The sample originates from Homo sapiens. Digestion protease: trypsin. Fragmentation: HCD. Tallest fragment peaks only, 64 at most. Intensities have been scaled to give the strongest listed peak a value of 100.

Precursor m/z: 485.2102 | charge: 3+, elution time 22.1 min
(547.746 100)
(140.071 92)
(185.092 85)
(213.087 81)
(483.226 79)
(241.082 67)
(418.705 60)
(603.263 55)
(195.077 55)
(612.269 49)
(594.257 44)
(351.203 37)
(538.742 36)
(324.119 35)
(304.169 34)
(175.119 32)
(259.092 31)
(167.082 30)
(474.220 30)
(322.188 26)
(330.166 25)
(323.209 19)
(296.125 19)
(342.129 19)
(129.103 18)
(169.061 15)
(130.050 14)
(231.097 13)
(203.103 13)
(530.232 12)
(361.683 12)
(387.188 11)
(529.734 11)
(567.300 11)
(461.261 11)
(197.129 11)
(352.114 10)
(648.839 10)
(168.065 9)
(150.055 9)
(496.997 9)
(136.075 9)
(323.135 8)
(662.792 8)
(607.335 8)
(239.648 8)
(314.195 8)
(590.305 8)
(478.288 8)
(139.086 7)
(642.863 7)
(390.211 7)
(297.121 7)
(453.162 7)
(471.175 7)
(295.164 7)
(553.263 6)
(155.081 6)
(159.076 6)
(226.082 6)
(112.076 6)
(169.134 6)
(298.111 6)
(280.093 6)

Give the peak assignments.
| m/z | ion |
|---|---|
| 175.119 | y(1) +R |
| 478.288 | y(3) +FR |
| 239.648 | y(3) 2+ |
| 607.335 | y(4) +E |
| 304.169 | y(4) 2+ |
| 361.683 | y(5) 2+ +D |
| 418.705 | y(6) 2+ +N |
| 483.226 | y(7) 2+ +E |
| 547.746 | y(8) 2+ +E |
| 612.269 | y(9) 2+ +Q(deam) |
| 662.792 | y(10) 2+ +T |
| 231.097 | b(2) +ET |
| 314.195 | y(2)-NH3 |
| 461.261 | y(3)-NH3 |
| 590.305 | y(4)-NH3 |
| 295.164 | y(4)-H2O 2+ |
| 474.220 | y(7)-H2O 2+ |
| 538.742 | y(8)-H2O 2+ |
| 603.263 | y(9)-H2O 2+ |
| 213.087 | b(2)-H2O |
| 342.129 | b(3)-H2O |
| 471.175 | b(4)-H2O |
| 203.103 | a(2) |
| 241.082 | int(Q(deam)E-H2O) |
| 259.092 | int(Q(deam)E) |

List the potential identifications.
ETQ(deam)EENDEFRR, 0.99

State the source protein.
Cingulin (CGN, Q9P2M7), residues 727 to 737.